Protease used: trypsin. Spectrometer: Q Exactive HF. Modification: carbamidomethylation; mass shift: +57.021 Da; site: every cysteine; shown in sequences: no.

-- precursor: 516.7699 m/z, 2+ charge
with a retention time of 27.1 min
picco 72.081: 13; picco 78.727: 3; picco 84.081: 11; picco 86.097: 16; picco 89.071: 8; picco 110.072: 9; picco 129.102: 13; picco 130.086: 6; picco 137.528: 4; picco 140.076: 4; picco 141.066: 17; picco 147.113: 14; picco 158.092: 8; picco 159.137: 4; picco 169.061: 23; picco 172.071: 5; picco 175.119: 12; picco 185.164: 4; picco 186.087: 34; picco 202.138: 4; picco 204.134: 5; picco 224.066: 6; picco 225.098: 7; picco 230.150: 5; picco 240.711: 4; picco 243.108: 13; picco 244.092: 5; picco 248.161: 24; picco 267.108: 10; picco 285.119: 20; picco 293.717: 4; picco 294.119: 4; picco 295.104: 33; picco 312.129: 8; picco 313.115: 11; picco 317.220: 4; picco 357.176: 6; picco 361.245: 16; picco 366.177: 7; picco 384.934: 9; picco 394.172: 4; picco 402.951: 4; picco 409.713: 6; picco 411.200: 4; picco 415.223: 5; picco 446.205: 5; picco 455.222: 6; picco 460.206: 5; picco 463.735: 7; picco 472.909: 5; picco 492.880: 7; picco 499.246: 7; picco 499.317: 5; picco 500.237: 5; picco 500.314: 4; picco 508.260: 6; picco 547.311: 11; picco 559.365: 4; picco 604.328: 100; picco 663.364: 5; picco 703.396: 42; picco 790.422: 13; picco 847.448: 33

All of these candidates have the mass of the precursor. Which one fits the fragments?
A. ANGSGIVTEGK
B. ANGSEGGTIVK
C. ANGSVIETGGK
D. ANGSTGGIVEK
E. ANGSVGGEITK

Select E (ANGSVGGEITK).

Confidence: 0.99
Fragment assignments: 72.08: imm V; 84.08: imm K-17; 86.10: imm L/I; 129.10: y1-18; 130.09: y1-17; 147.11: y1; 158.09: a2; 169.06: b2-17; 172.07: internal NG; 186.09: b2; 225.10: b3-18; 230.15: y2-18; 243.11: b3; 244.09: internal GGE; 248.16: y2; 312.13: b4-18; 313.12: b4-17; 357.18: internal GGEI; 361.25: y3; 411.20: b5-18; 415.22: y9-18^2; 508.26: parent-17^2; 547.31: y5; 604.33: y6; 703.40: y7; 790.42: y8; 847.45: y9